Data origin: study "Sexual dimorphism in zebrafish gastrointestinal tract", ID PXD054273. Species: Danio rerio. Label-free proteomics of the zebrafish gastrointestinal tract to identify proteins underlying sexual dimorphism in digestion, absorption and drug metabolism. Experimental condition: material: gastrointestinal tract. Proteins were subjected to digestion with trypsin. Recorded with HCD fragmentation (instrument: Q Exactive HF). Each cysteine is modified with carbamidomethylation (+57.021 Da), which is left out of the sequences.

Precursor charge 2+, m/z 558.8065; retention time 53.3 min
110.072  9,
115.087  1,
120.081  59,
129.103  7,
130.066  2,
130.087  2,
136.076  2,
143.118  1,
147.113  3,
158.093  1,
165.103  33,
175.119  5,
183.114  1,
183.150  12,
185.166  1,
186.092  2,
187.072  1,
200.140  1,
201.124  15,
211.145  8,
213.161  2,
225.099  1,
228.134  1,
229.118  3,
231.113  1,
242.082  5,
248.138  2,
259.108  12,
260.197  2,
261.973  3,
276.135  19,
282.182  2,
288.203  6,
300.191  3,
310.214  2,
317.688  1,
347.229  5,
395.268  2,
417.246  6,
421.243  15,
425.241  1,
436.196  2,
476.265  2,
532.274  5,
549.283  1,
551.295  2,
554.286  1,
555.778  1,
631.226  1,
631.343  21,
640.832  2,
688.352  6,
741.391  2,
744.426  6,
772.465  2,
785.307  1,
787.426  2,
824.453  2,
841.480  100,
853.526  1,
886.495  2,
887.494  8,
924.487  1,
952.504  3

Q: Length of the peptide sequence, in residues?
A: The peptide has 9 residues.

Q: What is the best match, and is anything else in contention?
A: FQPIVDELR [0.99]

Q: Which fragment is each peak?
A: 175.119 y1 | 288.203 y2 | 417.246 y3 | 532.274 y4 | 631.343 y5 | 744.426 y6 | 841.480 y7 | 421.243 y7^2 | 276.135 b2 | 158.093 y1-17 | 824.453 y7-17 | 952.504 y8-17 | 476.265 y8-18^2 | 259.108 b2-17 | 924.487 b8-18 | 248.138 a2 | 183.150 int(PI-28) | 185.166 int(IV-28) | 211.145 int(PI) | 213.161 int(IV) | 310.214 int(PIV) | 425.241 int(PIVD) | 554.286 int(PIVDE) | 120.081 imm F

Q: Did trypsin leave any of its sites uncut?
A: None.

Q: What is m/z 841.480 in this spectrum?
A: For m/z 841.480, the assignment is y7: the last 7 residues (PIVDELR), charge 1+.

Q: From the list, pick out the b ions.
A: b2.

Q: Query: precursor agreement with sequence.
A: Error +0.8 ppm vs. calculated m/z 558.8060.